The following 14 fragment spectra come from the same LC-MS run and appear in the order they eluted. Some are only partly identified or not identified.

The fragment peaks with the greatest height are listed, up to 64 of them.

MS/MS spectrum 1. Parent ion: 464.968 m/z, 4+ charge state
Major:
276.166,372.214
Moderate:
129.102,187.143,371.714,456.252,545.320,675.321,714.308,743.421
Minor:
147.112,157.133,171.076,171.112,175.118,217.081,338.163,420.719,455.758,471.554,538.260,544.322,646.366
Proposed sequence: TDAGVHGC[Carbamidomethyl]GQVVHFDTR isolated at M+1 [0.90]
Precursor neutral mass: 1855.843 Da (M+1 peak)
Peaks accounted for: y1+ 175.118, y2+ 276.166, y4+ 538.260, y5+ 675.321, y5++ 338.163, y12+++ 471.554, b2+ 217.081

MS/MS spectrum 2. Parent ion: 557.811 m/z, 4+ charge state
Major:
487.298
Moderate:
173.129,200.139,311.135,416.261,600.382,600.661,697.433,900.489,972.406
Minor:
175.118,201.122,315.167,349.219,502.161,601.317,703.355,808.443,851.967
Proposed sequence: TVNIPSYQVRPGDVVAVREK isolated at M+1 [0.90]
Precursor neutral mass: 2227.215 Da (M+1 peak)
Peaks accounted for: y14++ 808.443, y15++ 851.967, y16++ 900.489, y16+++ 600.661, b2+ 201.122, b3+ 315.167, a2+ 173.129

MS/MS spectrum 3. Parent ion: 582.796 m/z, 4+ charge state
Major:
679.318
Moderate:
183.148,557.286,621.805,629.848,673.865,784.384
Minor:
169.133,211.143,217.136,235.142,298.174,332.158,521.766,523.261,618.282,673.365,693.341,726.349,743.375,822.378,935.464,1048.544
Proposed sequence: IM[Oxidation]DVLGNPIDEAGPIGEEERR isolated at M+2 [0.85] / another sequence or form [0.15]
Precursor neutral mass: 2327.155 Da (M+2 peak)
Peaks accounted for: y9++ 521.766, y10++ 557.286, y11++ 621.805, y12++ 679.318, y14++ 784.384, y14+++ 523.261, int. PI-CO 183.148, int. PI 211.143

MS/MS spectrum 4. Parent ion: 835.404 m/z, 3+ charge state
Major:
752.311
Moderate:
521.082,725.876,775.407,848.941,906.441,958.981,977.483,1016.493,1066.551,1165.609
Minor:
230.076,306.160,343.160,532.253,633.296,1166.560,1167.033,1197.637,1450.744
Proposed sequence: VAGNEDGYFVGGTLFDKVTPEMR isolated at M+2 [0.85] / VAGN[Deamidated]EDGYFVGGTLFDKVTPEMR isolated at M+1 [0.05]
Deamidation and a 13C precursor both add about 1 Da.
Precursor neutral mass: 2503.190 Da (M+2 peak)
Peaks accounted for, taking the likeliest candidate: y2+ 306.160, y4+ 532.253, y5+ 633.296, y13+ 1450.744, y13++ 725.876, y14++ 775.407, y15++ 848.941, y17++ 958.981, y18++ 1016.493, y21++ 1166.560, b19-NH3++ 977.483

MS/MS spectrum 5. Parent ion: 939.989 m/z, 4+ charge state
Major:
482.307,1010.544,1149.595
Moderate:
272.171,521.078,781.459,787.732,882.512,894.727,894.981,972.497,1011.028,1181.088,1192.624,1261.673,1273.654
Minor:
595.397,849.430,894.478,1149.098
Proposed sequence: EAFRLAEEEKPGAVHLELPEDIAAEQTDALPIPR isolated at M+2 [0.60] / another sequence or form [0.40]
Precursor neutral mass: 3755.927 Da (M+2 peak)
Peaks accounted for: y2+ 272.171, y4+ 482.307, y5+ 595.397, y7+ 781.459, y8+ 882.512, y9+ 1010.544, b21++ 1181.088, b21+++ 787.732, y11-H2O+ 1192.624

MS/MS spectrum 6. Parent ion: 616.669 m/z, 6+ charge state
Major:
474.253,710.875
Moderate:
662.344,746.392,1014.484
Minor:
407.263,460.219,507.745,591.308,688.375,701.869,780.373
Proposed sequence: TTGAFIVIDRLTNGTVGAGMIIAPPVLPHGSTGHHGK isolated at M+2 [0.55] / TTGAFIVIDRLTN[Deamidated]GTVGAGMIIAPPVLPHGSTGHHGK isolated at M+1 [0.05] / another sequence or form [0.40]
Deamidation and a 13C precursor both add about 1 Da.
Precursor neutral mass: 3693.970 Da (M+2 peak)
Peaks accounted for, taking the likeliest candidate: y8+ 780.373, y10+ 1014.484, y10++ 507.745, y13++ 662.344, y14++ 710.875, y14+++ 474.253, y15++ 746.392, b6+ 591.308, y14-H2O++ 701.869, b5-H2O+ 460.219, int. PPVL 407.263

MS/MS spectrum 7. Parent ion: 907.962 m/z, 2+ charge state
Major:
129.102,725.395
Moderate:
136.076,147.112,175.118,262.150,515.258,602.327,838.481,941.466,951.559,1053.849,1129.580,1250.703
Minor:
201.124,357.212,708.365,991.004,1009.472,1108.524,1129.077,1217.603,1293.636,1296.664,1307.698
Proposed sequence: FTEEGPMALLPLPENR isolated at M+1 [0.90]
Precursor neutral mass: 1813.909 Da (M+1 peak)
Peaks accounted for: y1+ 175.118, y4+ 515.258, y6+ 725.395, y7+ 838.481, y8+ 951.559, y11+ 1250.703, y12+ 1307.698, y6-NH3+ 708.365

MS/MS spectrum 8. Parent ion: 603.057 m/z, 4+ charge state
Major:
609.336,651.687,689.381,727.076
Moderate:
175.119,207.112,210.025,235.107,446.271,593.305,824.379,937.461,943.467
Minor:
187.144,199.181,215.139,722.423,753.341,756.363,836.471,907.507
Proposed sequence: VKGEWNSAAIAGDMAANLYGLTR isolated at M+1 [0.90]
Precursor neutral mass: 2408.199 Da (M+1 peak)
Peaks accounted for: y1+ 175.119, y4+ 446.271, y5+ 609.336, y6+ 722.423, y7+ 836.471, y8+ 907.507, b9+ 943.467

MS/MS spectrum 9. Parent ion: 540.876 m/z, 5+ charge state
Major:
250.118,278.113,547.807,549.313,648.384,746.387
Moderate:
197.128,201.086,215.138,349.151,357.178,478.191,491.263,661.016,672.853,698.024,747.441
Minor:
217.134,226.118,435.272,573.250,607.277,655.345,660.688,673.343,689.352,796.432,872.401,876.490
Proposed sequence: NYAEIEFNKVFSYLNNHLNNKK isolated at M+1 [0.85] / NYAEIEFN[Deamidated]KVFSYLNNHLNNKK [0.05]
Deamidation and a 13C precursor both add about 1 Da.
Precursor neutral mass: 2699.344 Da (M+1 peak)
Peaks accounted for, taking the likeliest candidate: y8++ 491.263, y9++ 547.807, y11++ 672.853, y12++ 746.387, y16+++ 660.688, b2+ 278.113, b3+ 349.151, b4+ 478.191, a2+ 250.118, int. AE 201.086

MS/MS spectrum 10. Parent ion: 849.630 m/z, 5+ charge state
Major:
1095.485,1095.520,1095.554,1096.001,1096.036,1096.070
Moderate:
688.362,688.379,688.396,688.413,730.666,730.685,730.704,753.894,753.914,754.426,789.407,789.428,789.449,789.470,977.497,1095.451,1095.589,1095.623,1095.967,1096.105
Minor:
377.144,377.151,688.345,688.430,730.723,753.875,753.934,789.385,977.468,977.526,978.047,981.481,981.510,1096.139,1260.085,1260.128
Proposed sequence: AKVSLVHIVEPMAMAFGGDVPMDLSQLQQQQFDQAKER isolated at M+2 [0.55] / another sequence or form [0.45]
Precursor neutral mass: 4243.114 Da (M+2 peak)
Peaks accounted for: y16++ 981.481, y18++ 1095.520, y18+++ 730.685, b13++ 688.396, b14++ 753.914, b15++ 789.428, b19++ 977.497

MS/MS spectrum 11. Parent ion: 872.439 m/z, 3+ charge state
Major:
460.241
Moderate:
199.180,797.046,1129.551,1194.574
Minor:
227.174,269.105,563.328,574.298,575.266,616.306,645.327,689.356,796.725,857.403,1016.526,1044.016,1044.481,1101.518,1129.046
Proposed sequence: ILMGLNDSNREAFHDLVNALERS isolated at M+1 [0.90]
Precursor neutral mass: 2614.295 Da (M+1 peak)
Peaks accounted for: y6+ 689.356, y9+ 1016.526, y18++ 1044.016, y20++ 1129.046, y21++ 1194.574, b2+ 227.174, b15++ 857.403, a2+ 199.180, y20++ isotope 1129.551

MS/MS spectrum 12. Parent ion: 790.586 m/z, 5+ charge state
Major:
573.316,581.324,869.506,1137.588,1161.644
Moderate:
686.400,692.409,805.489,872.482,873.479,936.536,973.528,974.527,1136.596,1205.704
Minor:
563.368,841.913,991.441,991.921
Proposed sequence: NHFQSLQQHWDANEMDKISEFVTPQMLEFLKR isolated at M+2 [0.45] / NHFQSLQQHWDANEM[Oxidation]DKIAEFVTPQMLEFLKR isolated at M+2 [0.05] / another sequence or form [0.50]
More than one peptide fits the precursor and some of the fragments.
Precursor neutral mass: 3947.894 Da (M+2 peak)
Peaks accounted for, taking the likeliest candidate: y4+ 563.368, y5+ 692.409, y6+ 805.489, y7+ 936.536, y9+ 1161.644, y9++ 581.324, y16-H2O++ 974.527

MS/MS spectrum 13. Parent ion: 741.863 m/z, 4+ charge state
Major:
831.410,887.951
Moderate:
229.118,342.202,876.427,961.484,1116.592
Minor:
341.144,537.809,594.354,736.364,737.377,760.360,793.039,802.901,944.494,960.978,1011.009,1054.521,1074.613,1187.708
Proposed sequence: DLLLMPDQMMLQIHESIGHPLEMDR isolated at M+2 [0.90]
Precursor neutral mass: 2963.423 Da (M+2 peak)
Peaks accounted for: y6+ 760.360, y14++ 831.410, y15++ 887.951, y20+++ 793.039, b2+ 229.118, b3+ 342.202, int. PDQ 341.144

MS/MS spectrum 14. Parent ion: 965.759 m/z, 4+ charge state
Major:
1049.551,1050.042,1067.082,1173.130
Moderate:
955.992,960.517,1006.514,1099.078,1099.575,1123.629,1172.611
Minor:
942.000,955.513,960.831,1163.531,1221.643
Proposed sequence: GKIVEGQNITQAFQFVSTGNAELGFVALSQIYKDGK isolated at M+2 [0.50] / another sequence or form [0.50]
Precursor neutral mass: 3859.007 Da (M+2 peak)
Peaks accounted for: y18++ 955.513, y20++ 1049.551, y21++ 1099.078, y22++ 1172.611, b12-H2O+ 1221.643, y21++ isotope 1099.575

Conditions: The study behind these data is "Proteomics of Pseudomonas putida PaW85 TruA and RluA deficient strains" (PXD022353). organism=Pseudomonas putida KT2440. Sample details: strain: PaW85 (KT2440 isogenic); material: whole cells; genotype: wild type; medium: M9 glucose + casamino acids; time: mid-log phase. The digestion used trypsin. Measured on LTQ Orbitrap XL.